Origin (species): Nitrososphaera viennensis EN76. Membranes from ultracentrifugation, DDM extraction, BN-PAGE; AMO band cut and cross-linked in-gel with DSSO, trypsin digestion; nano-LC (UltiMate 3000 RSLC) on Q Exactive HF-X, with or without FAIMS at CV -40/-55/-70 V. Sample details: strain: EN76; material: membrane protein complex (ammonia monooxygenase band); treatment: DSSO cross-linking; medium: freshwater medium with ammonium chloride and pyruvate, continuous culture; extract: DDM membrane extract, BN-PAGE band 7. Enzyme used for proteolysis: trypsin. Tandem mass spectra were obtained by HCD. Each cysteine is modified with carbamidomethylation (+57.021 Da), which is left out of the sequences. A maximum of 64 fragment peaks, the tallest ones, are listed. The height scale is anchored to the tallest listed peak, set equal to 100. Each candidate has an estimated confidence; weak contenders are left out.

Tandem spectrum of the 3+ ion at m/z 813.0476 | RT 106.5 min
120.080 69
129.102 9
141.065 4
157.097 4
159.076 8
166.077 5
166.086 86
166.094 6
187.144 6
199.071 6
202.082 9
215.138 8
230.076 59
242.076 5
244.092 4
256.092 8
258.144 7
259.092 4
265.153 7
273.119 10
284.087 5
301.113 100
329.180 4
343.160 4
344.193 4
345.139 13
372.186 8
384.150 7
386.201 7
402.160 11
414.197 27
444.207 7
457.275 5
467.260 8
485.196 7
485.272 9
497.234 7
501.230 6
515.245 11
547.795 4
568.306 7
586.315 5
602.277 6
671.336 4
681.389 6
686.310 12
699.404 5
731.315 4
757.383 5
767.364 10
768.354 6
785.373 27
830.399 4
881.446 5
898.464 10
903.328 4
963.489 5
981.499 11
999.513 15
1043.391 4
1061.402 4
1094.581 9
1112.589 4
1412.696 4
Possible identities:
1. NDAITGGGVLTINDAEETGADTGVF (99%)
Mass error: -3.4 ppm
Share of listed intensity explained: 79%
Protein's organism: Nitrososphaera viennensis
Cleavage: one end was not made by the enzyme
Order not shown by the fragments: N1-D2, N13-A15, T18-G23
Fragment ions: 301.113 is b3; 166.086 is y1; 120.080 is immonium F; 230.076 is b2; 414.197 is b4; 785.373 is b9; 999.513 is b11; 345.139 is int(TGAD); 686.310 is b8; 981.499 is b11-H2O; 515.245 is b5; 273.119 is a3; 898.464 is b10; 767.364 is y8; 1094.581 is b12-H2O; 129.102 is int(GV-CO); 202.082 is a2; 159.076 is int(TG); 215.138 is int(IT); 265.153 is y2; 258.144 is int(TGV); 444.207 is int(TIND); 497.234 is b5-H2O; 386.201 is a4; 768.354 is b9-NH3; 187.144 is int(IT-CO); 757.383 is a9; 284.087 is b3-NH3; 329.180 is int(TIN); 141.065 is int(TG-H2O); 244.092 is int(GAD); 1112.589 is b12; 1412.696 is b15; 157.097 is int(GV); 259.092 is int(EE); 343.160 is int(IND)